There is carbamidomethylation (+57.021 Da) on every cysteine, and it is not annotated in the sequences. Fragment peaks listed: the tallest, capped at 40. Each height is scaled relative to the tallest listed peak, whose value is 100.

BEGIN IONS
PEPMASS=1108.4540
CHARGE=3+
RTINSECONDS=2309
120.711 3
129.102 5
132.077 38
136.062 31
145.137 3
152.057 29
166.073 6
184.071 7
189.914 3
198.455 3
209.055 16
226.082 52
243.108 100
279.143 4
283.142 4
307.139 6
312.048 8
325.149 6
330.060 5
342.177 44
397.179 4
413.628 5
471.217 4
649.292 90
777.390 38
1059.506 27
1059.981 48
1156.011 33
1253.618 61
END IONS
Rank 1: NQVEEDAEDS[Phospho]GEADDEEKPEIHKPGQNSF, 0.90
Modifications: phosphorylation on S10; Calculated mass: 3322.3423 Da; Share of listed intensity explained: 64%; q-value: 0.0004; Protein: WD repeat and HMG-box DNA-binding protein 1 (WDHD1, O75717); Protein positions: 859-887; Organism: Homo sapiens; Order not fixed by the main ion series: N1-Q2, E5-K18, P19-H22, P24-F29
Marked peaks: 649.292 [y6], 777.390 [y7], 1253.618 [y11], 243.108 [b2], 342.177 [b3], 471.217 [b4], 1156.011 [y21-H3PO4 2+], 226.082 [b2-NH3], 325.149 [b3-NH3], 283.142 [int(PGQ)], 397.179 [int(PGQN)]

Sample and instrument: The sample derives from Homo sapiens. Digestion: trypsin. MS/MS acquired on Q Exactive Plus.